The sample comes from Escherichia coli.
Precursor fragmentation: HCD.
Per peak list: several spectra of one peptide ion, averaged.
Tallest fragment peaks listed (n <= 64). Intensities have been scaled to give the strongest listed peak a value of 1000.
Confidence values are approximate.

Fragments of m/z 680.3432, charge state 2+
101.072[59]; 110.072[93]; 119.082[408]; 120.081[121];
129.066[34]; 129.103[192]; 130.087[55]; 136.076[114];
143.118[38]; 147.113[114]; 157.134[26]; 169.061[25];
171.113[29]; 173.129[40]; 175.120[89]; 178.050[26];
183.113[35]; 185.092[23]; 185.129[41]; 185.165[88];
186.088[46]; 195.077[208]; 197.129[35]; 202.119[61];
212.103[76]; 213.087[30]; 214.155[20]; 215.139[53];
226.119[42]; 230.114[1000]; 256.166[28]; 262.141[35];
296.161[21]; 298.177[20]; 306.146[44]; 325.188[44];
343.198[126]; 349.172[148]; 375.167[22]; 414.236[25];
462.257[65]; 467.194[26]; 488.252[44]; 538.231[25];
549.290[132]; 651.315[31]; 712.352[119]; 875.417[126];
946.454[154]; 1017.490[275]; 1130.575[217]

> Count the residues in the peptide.
12 residues long.

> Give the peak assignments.
Imm-Q 101.072, y1-18 129.103, y1-17 130.087, Imm-Y 136.076, y1 147.113, int(IA-28) 157.134, int(IA) 185.129, a2 202.119, b2-18 212.103, b2-17 213.087, b2 230.114, int(IAA) 256.166, y2 262.141, int(AAY) 306.146, b3-18 325.188, b3 343.198, y3 349.172, b4 414.236, y4 462.257, y5 549.290, y6 712.352, y7 875.417, y8 946.454, y9 1017.490, y10 1130.575

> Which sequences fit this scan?
TQIAAYYSISDK - confident

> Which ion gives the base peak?
The peak at m/z 230.114 is the ion b2, which here means the first 2 residues (TQ), charge 1+.